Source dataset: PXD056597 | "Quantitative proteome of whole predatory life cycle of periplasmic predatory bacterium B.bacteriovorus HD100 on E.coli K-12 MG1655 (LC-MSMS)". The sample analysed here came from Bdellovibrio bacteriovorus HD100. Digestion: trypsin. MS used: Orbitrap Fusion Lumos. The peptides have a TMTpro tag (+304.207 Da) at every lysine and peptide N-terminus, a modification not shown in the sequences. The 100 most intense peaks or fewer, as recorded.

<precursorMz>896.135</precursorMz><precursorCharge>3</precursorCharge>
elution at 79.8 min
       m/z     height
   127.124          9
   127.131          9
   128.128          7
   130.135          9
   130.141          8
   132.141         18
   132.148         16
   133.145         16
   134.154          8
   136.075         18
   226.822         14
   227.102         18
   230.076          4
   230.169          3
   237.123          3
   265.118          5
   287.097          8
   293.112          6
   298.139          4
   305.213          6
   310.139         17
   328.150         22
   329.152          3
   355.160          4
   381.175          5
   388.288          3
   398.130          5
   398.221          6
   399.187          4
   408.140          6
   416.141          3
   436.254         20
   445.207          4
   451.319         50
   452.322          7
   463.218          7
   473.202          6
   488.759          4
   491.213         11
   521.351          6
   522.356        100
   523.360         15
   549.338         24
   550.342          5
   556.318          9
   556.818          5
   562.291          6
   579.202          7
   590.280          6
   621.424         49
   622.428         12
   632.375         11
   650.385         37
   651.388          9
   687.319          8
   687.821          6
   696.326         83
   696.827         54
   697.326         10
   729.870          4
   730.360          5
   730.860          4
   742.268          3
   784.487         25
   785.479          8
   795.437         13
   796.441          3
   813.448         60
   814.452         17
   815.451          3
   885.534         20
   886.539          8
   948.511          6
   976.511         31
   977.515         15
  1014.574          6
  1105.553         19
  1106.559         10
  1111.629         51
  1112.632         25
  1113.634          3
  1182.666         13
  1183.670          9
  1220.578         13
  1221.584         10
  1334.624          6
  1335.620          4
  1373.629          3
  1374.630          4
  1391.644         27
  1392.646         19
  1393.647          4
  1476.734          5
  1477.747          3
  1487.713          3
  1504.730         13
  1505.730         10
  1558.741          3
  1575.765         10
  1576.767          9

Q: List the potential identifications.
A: MITYYEDNGIAPETYVAK (99%)

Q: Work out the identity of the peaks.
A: tag reporter = 127.124, tag reporter = 127.131, tag reporter = 128.128, tag reporter = 130.135, tag reporter = 130.141, tag reporter = 132.141, tag reporter = 132.148, tag reporter = 133.145, tag reporter = 134.154, immonium Y = 136.075, int. PE = 227.102, int. DN = 230.076, int. TY-CO = 237.123, int. TY = 265.118, int. DNG = 287.097, int. YE = 293.112, int. APE = 298.139, cleaved tag = 305.213, int. PET-H2O = 310.139, int. PET = 328.150, int. PET isotope = 329.152, int. APET = 399.187, int. YED = 408.140, int. EDNG = 416.141, b_1 = 436.254, y_1 = 451.319, y_1 isotope = 452.322, int. PETY = 491.213, y_2 = 522.356, y_2 isotope = 523.360, b_2 = 549.338, b_2 isotope = 550.342, y_7++ = 556.318, y_7++ isotope = 556.818, int. PETYV = 590.280, y_3 = 621.424, y_3 isotope = 622.428, b_3-H2O = 632.375, b_3 = 650.385, b_3 isotope = 651.388, y_4 = 784.487, b_4-H2O = 795.437, b_4-H2O isotope = 796.441, b_4 = 813.448, b_4 isotope = 814.452, b_4 2nd isotope = 815.451, y_5 = 885.534, y_5 isotope = 886.539, a_5 = 948.511, b_5 = 976.511, b_5 isotope = 977.515, y_6 = 1014.574, b_6 = 1105.553, b_6 isotope = 1106.559, y_7 = 1111.629, y_7 isotope = 1112.632, y_7 2nd isotope = 1113.634, y_8 = 1182.666, y_8 isotope = 1183.670, b_7 = 1220.578, b_7 isotope = 1221.584, b_8 = 1334.624, b_8 isotope = 1335.620, b_9-H2O = 1373.629, b_9-NH3 = 1374.630, b_9 = 1391.644, b_9 isotope = 1392.646, b_9 2nd isotope = 1393.647, a_10 = 1476.734, a_10 isotope = 1477.747, b_10-NH3 = 1487.713, b_10 = 1504.730, b_10 isotope = 1505.730, b_11-NH3 = 1558.741, b_11 = 1575.765, b_11 isotope = 1576.767

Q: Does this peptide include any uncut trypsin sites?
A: Zero.